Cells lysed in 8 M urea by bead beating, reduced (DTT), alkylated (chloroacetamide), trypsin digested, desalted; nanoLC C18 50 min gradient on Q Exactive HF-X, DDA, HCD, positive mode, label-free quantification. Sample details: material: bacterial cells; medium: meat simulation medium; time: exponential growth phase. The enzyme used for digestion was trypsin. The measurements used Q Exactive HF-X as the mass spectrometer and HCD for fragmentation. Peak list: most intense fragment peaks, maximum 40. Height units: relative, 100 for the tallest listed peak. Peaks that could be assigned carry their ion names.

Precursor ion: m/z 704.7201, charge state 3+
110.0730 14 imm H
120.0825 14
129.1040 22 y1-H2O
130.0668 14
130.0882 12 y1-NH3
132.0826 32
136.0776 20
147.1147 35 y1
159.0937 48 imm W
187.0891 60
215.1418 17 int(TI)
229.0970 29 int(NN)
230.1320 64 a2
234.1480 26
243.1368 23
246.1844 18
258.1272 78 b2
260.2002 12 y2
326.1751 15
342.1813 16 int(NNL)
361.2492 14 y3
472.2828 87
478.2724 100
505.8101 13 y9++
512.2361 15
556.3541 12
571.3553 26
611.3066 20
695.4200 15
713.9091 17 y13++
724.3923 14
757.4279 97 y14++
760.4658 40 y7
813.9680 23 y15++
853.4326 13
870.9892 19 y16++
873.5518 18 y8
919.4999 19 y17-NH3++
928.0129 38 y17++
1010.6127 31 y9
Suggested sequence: AWNNLSSDTIHIGQTLTIK, 0.99
PTMs: none
Formula: C93H150N26O30
Mass error: +17.7 ppm
Explained intensity: 56%
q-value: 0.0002
Protein's organism: Carnobacterium maltaromaticum
Neutral mass: 2111.138 Da
Apparently also in the isolation window: TC[Carbamidomethyl]HIVLEGSDQLWVPEVK (3+, m/z 704.04): 246.1844 = y2; 472.2828 = y4; 512.2361 = b4; 571.3553 = y5; 611.3066 = b5; 724.3923 = b6; 853.4326 = b7